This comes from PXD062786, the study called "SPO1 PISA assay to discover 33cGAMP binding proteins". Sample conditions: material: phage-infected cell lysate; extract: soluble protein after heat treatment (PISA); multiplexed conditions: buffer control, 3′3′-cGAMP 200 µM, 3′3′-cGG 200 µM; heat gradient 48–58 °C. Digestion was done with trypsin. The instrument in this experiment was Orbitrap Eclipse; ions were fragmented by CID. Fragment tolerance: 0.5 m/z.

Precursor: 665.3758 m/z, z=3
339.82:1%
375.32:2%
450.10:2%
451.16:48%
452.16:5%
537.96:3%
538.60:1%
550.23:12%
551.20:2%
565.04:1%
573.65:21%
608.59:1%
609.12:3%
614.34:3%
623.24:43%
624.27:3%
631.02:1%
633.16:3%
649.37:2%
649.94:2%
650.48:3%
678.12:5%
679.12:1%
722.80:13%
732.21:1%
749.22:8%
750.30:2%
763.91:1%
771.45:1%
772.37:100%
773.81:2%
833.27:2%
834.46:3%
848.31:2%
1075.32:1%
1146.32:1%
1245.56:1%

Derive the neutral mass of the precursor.
In daltons, 1993.106, from (m/z − 1.00728) × 3.

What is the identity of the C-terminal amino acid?
Lysine (K)

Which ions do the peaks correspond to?
y1 +K[TMTpro]: 451.16
y2 +V: 550.23
y4 +AQ: 749.22
y5 +V: 848.31
b5: 833.27
b7 +NQ: 1075.32
b7^2: 537.96
b8^2 +A: 573.65
b9^2 +V: 623.24
b11^2 +AQ: 722.80
b12^2 +V: 772.37
b9-H2O^2: 614.34
y1 isotope: 452.16
y2 isotope: 551.20
y4 isotope: 750.30

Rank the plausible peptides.
[TMTpro]-DADQVNQAVAQVK[TMTpro] [near certain, 99%]

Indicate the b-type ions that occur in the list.
b5, b7, b8, b9, b11 and b12.